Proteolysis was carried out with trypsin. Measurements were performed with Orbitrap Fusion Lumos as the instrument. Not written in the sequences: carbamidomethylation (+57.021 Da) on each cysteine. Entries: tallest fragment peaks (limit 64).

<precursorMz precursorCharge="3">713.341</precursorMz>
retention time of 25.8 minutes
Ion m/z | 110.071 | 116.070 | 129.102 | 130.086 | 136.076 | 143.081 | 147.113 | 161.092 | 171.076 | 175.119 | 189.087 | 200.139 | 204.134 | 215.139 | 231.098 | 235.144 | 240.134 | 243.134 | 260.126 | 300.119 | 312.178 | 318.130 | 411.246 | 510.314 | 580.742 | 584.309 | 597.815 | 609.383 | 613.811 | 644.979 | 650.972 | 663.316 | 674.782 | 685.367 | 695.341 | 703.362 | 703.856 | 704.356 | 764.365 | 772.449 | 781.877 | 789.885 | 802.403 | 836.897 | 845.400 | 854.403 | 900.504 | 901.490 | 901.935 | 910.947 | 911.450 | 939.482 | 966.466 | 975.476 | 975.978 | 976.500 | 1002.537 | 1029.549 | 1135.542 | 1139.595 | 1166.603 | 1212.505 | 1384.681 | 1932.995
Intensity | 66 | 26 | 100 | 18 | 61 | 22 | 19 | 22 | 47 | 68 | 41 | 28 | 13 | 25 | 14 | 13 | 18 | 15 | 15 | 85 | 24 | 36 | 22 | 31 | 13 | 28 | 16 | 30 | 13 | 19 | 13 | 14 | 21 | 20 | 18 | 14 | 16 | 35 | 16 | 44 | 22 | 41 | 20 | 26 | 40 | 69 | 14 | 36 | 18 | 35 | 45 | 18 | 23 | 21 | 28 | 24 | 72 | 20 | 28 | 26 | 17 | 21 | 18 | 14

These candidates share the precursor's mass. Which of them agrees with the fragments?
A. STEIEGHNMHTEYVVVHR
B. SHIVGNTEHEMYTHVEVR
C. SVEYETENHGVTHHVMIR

A

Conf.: 99%
Ions assigned: 175.119 y1, 312.178 y2, 411.246 y3, 510.314 y4, 609.383 y5, 772.449 y6, 901.490 y7, 1002.537 y8, 1139.595 y9, 1384.681 y11, 789.885 y13++, 854.403 y14++, 910.947 y15++, 975.476 y16++, 189.087 b2, 318.130 b3, 845.400 y14-H2O++, 901.935 y15-H2O++, 966.466 y16-H2O++, 171.076 b2-H2O, 300.119 b3-H2O, 674.782 b12-H2O++, 161.092 a2, 215.139 int EI-CO, 231.098 int TE, 243.134 int EI, 110.071 imm. H, 136.076 imm. Y, 911.450 y15++ M+1, 975.978 y16++ M+1